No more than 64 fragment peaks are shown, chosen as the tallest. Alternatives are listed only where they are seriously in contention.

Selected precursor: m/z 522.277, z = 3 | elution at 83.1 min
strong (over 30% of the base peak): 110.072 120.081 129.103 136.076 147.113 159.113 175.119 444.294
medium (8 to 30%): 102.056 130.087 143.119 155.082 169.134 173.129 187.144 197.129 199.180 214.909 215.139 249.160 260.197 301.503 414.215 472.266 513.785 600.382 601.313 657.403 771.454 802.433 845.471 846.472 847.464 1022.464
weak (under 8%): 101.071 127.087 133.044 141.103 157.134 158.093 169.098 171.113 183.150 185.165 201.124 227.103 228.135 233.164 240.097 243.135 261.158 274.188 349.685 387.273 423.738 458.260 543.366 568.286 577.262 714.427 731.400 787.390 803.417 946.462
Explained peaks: y1 +R at 175.12; y2 +V at 274.19; y3 +L at 387.27; y4 +G at 444.29; y5 +V at 543.37; y6 +G at 600.38; y7 +G at 657.40; y8 +G at 714.43; y9 +G at 771.45; b3 +LYH at 414.22; b5 +PG at 568.29; b11 at 1022.46; y1-NH3 at 158.09; a2 at 249.16; int(PG-CO) at 127.09; int(GL-CO) at 143.12; int(PG) at 155.08; int(GL) at 171.11; int(PE) at 227.10; imm. E at 102.06; imm. H at 110.07; imm. Y at 136.08
Peptide call: LYHPGPEGGGGVGLVR 99%
Modifications: none; Calculated mass: 1563.8158 Da; Source protein: Chromosome 8 open reading frame 82 (C2H8orf82, A0A8V0XX99); Residues: 242-257; Species: Gallus gallus; Order not shown by the fragments: L1-H3, P4-G5, P6-E7

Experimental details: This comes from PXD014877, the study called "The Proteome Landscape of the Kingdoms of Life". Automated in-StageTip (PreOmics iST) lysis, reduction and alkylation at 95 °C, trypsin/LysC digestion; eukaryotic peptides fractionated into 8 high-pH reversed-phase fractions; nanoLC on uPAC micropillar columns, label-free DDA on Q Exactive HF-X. The sample: organism: Gallus gallus; fraction: high-pH fraction 7. Digestion was done with trypsin. The fragmentation method was HCD.